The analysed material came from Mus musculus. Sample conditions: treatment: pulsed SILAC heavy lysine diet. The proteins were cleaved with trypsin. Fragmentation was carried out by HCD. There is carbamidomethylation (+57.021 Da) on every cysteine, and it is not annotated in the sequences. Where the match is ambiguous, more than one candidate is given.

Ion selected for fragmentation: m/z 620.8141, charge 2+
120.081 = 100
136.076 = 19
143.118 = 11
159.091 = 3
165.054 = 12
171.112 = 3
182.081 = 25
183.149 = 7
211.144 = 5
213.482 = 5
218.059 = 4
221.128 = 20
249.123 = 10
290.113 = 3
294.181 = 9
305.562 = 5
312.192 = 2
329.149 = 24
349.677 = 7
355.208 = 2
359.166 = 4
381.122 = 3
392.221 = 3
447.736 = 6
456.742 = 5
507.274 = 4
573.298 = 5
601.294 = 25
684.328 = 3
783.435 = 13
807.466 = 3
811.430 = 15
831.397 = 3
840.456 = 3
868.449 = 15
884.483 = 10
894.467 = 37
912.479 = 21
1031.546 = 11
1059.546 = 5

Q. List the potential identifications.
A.
1) SDRIEPLTFY, 99%

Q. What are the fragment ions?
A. {"y1": 182.081, "y2": 329.149, "b3": 359.166, "b5": 601.294, "b6²⁺": 349.677, "b7": 811.430, "b8": 912.479, "b8²⁺": 456.742, "b9": 1059.546, "b8-H2O": 894.467, "b8-H2O²⁺": 447.736, "a5": 573.298, "a7": 783.435, "a8": 884.483, "a9": 1031.546, "PL-CO internal": 183.149, "PL internal": 211.144, "TF-CO internal": 221.128, "TF internal": 249.123, "PLT-H2O internal": 294.181, "PLT internal": 312.192, "Imm-F": 120.081, "Imm-Y": 136.076}

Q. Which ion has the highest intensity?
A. The signal at m/z 120.081 is annotated Imm-F: the immonium ion of phenylalanine.

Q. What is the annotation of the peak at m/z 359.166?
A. You are looking at b3 at m/z 359.166, which corresponds to the first 3 residues (SDR), charge 1+.

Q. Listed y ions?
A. y1 and y2.